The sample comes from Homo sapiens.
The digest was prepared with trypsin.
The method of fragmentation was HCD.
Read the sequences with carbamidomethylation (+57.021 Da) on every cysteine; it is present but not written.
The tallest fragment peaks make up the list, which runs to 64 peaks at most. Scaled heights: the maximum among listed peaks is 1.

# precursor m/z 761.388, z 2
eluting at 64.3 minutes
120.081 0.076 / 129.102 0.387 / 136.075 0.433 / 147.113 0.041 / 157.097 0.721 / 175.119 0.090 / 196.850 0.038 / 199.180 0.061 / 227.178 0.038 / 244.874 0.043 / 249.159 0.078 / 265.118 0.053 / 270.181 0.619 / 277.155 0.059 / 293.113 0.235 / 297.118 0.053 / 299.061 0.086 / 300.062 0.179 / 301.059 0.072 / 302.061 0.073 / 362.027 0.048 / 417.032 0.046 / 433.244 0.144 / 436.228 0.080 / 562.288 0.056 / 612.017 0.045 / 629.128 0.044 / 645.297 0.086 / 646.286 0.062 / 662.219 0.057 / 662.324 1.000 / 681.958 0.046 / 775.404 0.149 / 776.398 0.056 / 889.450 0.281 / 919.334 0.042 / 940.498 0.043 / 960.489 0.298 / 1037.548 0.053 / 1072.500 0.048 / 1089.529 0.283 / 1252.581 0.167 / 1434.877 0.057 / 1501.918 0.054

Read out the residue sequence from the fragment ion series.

The neutral mass calculated from the precursor m/z 761.388 and charge 2+ is 1520.761 Da.

y series, read from the C-terminus, beginning at water plus a proton (19.018):
y1 175.119: +156.101 = R
y3 436.228: +261.109 = a gap, perhaps F + N
y5 662.324: +226.096 = a gap, perhaps E + P
y6 775.404: +113.080 = L/I
y7 889.450: +114.046 = N
y8 960.489: +71.039 = A
y9 1089.529: +129.040 = E
y10 1252.581: +163.052 = Y
Difference between MH+ and the last y ion: 269.19 = a gap, perhaps L/I + R

The b series is read from the N-terminus and starts from a proton (1.007):
b? 157.097: +156.090 = a gap, perhaps R, or G + V
b? 270.181: +113.084 = L/I
b? 433.244: +163.063 = Y
b? 562.288: +129.044 = E

So far the sequence reads (156.090 Da)LYEANL(226.096 Da)(261.109 Da)R, with masses in place of the unread parts. Mass does not tell L from I, so L stands for either.

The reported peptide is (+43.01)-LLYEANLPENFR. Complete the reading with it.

(+43.01)-L weighs 156.090, for the gap of 156.090.
PE weighs 226.095, for the gap of 226.096.
NF weighs 261.111, for the gap of 261.109.
Total: 1520.762 Da calculated, 1520.761 Da from the precursor.

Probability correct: 99%
Matched peaks:
120.081,imm(F)
129.102,a1
136.075,imm(Y)
157.097,b1
175.119,y1
249.159,internal LY-CO
265.118,internal YE-CO
270.181,b2
277.155,internal LY
293.113,internal YE
433.244,b3
436.228,y3
562.288,b4
645.297,y5-NH3
662.324,y5
775.404,y6
889.450,y7
960.489,y8
1072.500,y9-NH3
1089.529,y9
1252.581,y10